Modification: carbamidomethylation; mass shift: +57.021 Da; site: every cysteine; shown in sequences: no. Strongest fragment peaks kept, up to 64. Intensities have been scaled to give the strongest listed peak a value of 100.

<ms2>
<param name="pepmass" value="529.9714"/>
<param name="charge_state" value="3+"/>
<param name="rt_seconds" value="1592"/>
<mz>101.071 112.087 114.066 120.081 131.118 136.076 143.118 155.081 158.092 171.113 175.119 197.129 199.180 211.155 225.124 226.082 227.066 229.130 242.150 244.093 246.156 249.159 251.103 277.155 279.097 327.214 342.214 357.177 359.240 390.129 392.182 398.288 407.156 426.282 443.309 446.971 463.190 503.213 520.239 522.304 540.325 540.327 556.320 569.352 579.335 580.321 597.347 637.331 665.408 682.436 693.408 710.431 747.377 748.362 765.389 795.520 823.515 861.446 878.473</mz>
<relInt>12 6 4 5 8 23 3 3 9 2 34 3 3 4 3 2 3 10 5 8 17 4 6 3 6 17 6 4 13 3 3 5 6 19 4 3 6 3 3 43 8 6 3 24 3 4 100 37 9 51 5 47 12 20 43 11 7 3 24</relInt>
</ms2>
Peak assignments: 101.07: Q immonium; 112.09: R-17 immonium; 120.08: b2-17^2+; 136.08: Y immonium; 143.12: int VA-28; 158.09: y1-17; 171.11: int VA; 175.12: y1; 229.13: y2-17; 242.15: int LQ; 244.09: int QD; 246.16: y2; 249.16: int YL-28; 251.10: int DY-28; 277.16: int YL; 279.10: int DY; 327.21: b3; 342.21: y3-17; 357.18: int LQD; 359.24: y3; 392.18: int DYL; 398.29: a4; 407.16: int QDY; 426.28: b4; 520.24: int LQDY; 522.30: y4; 540.33: b5; 569.35: a6; 579.34: b6-18; 580.32: b6-17; 597.35: b6; 637.33: y5; 682.44: a7; 693.41: b7-17; 710.43: b7; 747.38: y6-18; 748.36: y6-17; 765.39: y6; 795.52: a8; 823.52: b8; 861.45: y7-17; 878.47: y7
Best hit: RVAVNGLLQDYLAR (almost certain, 99%)
Modified residues: none
Chemical formula: C70H118N22O20
Precursor mass error: +1.9 ppm
Matched intensity: 91%
Bond coverage: 11 of 13
Measured neutral mass: 1586.892 Da
Stretches of unproven order: R1-A3

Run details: Origin (species): Equus caballus. Sample conditions: material: superficial digital flexor tendon fascicles; time: 1-2 years. The sample was digested using trypsin. Instrument = Q Exactive.